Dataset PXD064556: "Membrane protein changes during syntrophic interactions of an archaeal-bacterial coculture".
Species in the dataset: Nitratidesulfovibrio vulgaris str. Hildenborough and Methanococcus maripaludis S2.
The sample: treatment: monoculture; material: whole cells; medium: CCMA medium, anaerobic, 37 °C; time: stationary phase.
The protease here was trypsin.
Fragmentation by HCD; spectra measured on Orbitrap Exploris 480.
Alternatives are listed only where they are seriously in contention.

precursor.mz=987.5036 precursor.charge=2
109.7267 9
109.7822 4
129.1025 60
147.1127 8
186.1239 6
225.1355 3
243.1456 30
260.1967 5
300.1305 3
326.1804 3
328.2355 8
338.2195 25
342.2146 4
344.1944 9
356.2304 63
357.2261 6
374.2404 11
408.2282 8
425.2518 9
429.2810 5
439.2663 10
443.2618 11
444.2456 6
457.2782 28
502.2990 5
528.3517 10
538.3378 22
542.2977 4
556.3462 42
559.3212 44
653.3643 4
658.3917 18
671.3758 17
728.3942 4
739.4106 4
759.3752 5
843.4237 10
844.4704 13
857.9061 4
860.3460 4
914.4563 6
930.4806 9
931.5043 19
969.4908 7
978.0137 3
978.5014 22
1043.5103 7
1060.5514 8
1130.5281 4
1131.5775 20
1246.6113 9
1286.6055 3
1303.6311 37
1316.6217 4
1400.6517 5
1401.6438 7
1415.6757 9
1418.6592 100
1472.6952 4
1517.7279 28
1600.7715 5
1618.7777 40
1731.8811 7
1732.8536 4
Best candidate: GGKITVN(deam)GDAESWVGQNLK
Posterior probability: 0.99
Chemical formula: C85H136N24O30 | Precursor error: +3.7 ppm | Matched intensity: 90% | Bond coverage: 17 of 18 | Protein: Tungsten-containing formylmethanofuran dehydrogenase 2 subunit C (fwdC, P0CW43) | Location: 101-119 | Protein's organism: Methanococcus maripaludis | Neutral mass: 1972.993 Da
Peak assignments:
mz,ion
147.1127,y1
260.1967,y2
374.2404,y3
502.2990,y4
559.3212,y5
658.3917,y6
844.4704,y7
931.5043,y8
1060.5514,y9
1131.5775,y10
1246.6113,y11
1303.6311,y12
1418.6592,y13
1517.7279,y14
759.3752,y14^2+
1618.7777,y15
1731.8811,y16
930.4806,y17^2+
243.1456,b3
356.2304,b4
457.2782,b5
556.3462,b6
671.3758,b7
728.3942,b8
843.4237,b9
914.4563,b10
1043.5103,b11
1130.5281,b12
1316.6217,b13
1415.6757,b14
1472.6952,b15
1600.7715,b16
857.9061,b17^2+
129.1025,y1-H2O
542.2977,y5-NH3
1286.6055,y12-NH3
1400.6517,y13-H2O
1401.6438,y13-NH3
225.1355,b3-H2O
338.2195,b4-H2O
439.2663,b5-H2O
538.3378,b6-H2O
653.3643,b7-H2O
328.2355,a4
429.2810,a5
528.3517,a6
978.5014,p-H2O^2+
186.1239,internal GK
300.1305,internal GQN